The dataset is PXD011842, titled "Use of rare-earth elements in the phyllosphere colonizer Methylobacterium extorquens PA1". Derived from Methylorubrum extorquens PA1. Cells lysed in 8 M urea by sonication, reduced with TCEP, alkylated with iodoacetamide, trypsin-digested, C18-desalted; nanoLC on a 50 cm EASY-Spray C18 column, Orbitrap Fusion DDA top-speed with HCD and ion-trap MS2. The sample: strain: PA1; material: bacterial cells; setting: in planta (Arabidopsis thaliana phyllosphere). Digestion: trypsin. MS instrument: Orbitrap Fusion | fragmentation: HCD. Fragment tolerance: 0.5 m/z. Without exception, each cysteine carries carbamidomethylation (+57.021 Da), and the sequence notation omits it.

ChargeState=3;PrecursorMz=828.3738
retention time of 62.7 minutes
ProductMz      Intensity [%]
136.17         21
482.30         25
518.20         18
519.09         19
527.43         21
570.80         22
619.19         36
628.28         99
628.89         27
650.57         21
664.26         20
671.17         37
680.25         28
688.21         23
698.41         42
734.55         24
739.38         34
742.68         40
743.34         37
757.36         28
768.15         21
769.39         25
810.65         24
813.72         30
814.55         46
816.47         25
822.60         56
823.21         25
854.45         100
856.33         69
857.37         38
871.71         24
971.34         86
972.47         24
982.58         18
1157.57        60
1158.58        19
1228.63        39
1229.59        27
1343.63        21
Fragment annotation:
| m/z | ion |
|---|---|
| 482.30 | y4 |
| 698.41 | y6 +SE |
| 769.39 | y7 +A |
| 856.33 | y8 +S |
| 971.34 | y9 +D |
| 1157.57 | y10 +W |
| 1228.63 | y11 +A |
| 1343.63 | y12 +D |
| 739.38 | b7 |
| 854.45 | b8 +D |
| 982.58 | b9 +K |
| 527.43 | b10^2 +A |
| 570.80 | b11^2 +S |
| 628.28 | b12^2 +D |
| 757.36 | b14^2 +AW |
| 814.55 | b15^2 +D |
| 680.25 | y6-H2O |
| 822.60 | prec-H2O^3 |
| 136.17 | imm Y |
| 857.37 | y8 iso1 |
| 972.47 | y9 iso1 |
| 1158.58 | y10 iso1 |
| 1229.59 | y11 iso1 |
Leading candidate: [Gln->pyro-Glu]-QALRDATDKASDAWDSASEYGSR (99%)
Monoisotopic mass: 2482.0997 Da | Share of listed intensity explained: 68% | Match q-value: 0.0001